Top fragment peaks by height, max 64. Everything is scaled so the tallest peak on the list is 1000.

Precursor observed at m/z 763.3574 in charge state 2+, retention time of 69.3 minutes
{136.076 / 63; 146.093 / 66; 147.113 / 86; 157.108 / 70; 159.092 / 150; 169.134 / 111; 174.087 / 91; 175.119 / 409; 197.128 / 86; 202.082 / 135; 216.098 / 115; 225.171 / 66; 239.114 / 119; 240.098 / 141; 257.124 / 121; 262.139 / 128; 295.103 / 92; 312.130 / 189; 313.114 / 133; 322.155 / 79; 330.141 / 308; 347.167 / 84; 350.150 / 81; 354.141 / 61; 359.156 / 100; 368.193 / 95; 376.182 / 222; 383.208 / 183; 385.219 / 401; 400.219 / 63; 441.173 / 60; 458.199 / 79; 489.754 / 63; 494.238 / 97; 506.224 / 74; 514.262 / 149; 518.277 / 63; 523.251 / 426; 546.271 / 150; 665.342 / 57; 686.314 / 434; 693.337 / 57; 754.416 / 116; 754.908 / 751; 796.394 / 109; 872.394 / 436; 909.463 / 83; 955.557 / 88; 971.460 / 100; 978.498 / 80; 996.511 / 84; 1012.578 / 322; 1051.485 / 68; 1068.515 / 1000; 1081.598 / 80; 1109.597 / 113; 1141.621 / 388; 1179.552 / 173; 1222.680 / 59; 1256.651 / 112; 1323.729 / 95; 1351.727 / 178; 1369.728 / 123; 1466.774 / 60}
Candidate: NSQQPVWYFNDK
ID confidence: almost certain, 99%
Precursor mass error: +0.3 ppm
Matched intensity: 52%
Cleavages seen: 10 of 11
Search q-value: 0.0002
Measured neutral mass: 1524.700 Da
Matched peaks:
| m/z | ion |
|---|---|
| 136.076 | imm(Y) |
| 147.113 | y1 |
| 159.092 | imm(W) |
| 169.134 | int. PV-CO |
| 174.087 | a2 |
| 197.128 | int. PV |
| 202.082 | b2 |
| 216.098 | int. SQ |
| 257.124 | int. QQ |
| 262.139 | y2 |
| 312.130 | b3-H2O |
| 313.114 | b3-NH3 |
| 322.155 | int. WY-CO |
| 330.141 | b3 |
| 350.150 | int. WY |
| 359.156 | y3-NH3 |
| 376.182 | y3 |
| 383.208 | int. PVW |
| 441.173 | b4-NH3 |
| 458.199 | b4 |
| 506.224 | y4-NH3 |
| 523.251 | y4 |
| 546.271 | int. PVWY |
| 686.314 | y5 |
| 693.337 | int. PVWYF |
| 872.394 | y6 |
| 971.460 | y7 |
| 1051.485 | y8-NH3 |
| 1068.515 | y8 |
| 1179.552 | y9-NH3 |
Likely interfering peptide: RIDEGPAGISILER/2 at m/z 763.42, with y1 175.119, b3 385.219, b4 514.262, b8 796.394, y9 955.557, b10 996.511, y10 1012.578, b11 1109.597, y11 1141.621, b12 1222.680, y12 1256.651, b13 1351.727, y13 1369.728

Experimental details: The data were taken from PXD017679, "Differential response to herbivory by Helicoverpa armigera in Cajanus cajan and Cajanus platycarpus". Sample from Cajanus cajan. Experimental condition: material: leaf. The sample was digested using trypsin. Spectra from Q Exactive HF.